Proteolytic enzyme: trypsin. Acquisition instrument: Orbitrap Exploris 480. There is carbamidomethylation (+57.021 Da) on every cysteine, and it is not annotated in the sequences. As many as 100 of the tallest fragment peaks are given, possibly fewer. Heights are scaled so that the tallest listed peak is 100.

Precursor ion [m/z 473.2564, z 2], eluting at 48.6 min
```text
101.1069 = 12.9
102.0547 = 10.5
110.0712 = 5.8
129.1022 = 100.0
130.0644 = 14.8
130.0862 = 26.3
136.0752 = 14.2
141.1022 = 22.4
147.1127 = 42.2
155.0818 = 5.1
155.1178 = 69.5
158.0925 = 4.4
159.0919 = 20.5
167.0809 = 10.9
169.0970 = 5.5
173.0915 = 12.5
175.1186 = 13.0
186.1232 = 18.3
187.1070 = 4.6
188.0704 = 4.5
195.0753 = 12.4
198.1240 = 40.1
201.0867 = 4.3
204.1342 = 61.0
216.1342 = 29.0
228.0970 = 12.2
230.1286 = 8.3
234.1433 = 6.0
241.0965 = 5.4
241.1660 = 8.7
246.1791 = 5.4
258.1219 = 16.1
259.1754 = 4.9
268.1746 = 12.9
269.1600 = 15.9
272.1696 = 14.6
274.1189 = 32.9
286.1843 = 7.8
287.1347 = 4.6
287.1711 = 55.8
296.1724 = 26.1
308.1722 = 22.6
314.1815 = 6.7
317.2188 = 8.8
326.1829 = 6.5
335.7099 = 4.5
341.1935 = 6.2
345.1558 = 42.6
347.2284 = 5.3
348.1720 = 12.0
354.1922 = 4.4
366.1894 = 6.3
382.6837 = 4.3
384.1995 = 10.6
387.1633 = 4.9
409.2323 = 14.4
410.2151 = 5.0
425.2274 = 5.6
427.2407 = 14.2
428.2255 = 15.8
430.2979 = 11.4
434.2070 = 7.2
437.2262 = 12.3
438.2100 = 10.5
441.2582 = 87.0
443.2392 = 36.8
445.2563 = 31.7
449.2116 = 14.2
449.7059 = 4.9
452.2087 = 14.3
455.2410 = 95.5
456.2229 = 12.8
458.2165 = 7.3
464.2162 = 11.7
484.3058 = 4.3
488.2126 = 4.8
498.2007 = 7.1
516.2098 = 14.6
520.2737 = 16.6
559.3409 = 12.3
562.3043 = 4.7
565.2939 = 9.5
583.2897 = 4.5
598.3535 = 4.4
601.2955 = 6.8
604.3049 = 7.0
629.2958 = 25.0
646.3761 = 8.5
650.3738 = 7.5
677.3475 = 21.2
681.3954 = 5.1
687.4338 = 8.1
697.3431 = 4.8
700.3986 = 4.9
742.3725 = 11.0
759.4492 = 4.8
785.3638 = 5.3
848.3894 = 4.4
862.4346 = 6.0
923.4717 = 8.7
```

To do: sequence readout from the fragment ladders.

The precursor at m/z 473.2564 with charge 2+ has a neutral mass of 944.498 Da.

Stepping through the y ions from the C-terminus, beginning from water plus a proton (19.018):
y1 147.1127: +128.0949 = K
y2 204.1342: +57.0215 = G
y3 317.2188: +113.0846 = L/I
y4 430.2979: +113.0791 = L/I
y5 559.3409: +129.0430 = E
y6 687.4338: +128.0929 = K
Subtracting the last y ion from MH+: 258.07 = a gap consistent with E + E

b series, reading in from the N-terminus, initial value a proton (1.007):
b ion 387.1633: +386.1560 = a gap (residues unknown)
b ion 516.2098: +129.0465 = E
b ion 629.2958: +113.0860 = L/I
b ion 742.3725: +113.0767 = L/I
Difference between MH+ less water and the last b ion: 185.12 = possibly G + K

These singly charged ions give only part of the sequence: [gap 258.07]KELLGK. L = Leu or Ile.

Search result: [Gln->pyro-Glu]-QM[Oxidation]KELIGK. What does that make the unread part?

[Gln->pyro-Glu]-QM[Oxidation] weighs 258.067, for the gap of 258.07.
Its calculated mass is 944.500 Da, and the precursor gives 944.498.

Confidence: almost certain, 99%
Identified fragments:
  101.11 K immonium
  102.05 E immonium
  129.10 y1-18
  130.09 y1-17
  147.11 y1
  186.12 y2-18
  187.11 y2-17
  195.08 b2-64
  204.13 y2
  317.22 y3
  335.71 y6-17^2+
  387.16 b3
  409.23 y7-17^2+
  430.30 y4
  441.26 parent-64^2+
  452.21 b4-64
  488.21 a4
  498.20 b4-18
  516.21 b4
  559.34 y5
  565.29 b5-64
  601.30 a5
  629.30 b5
  687.43 y6
  742.37 b6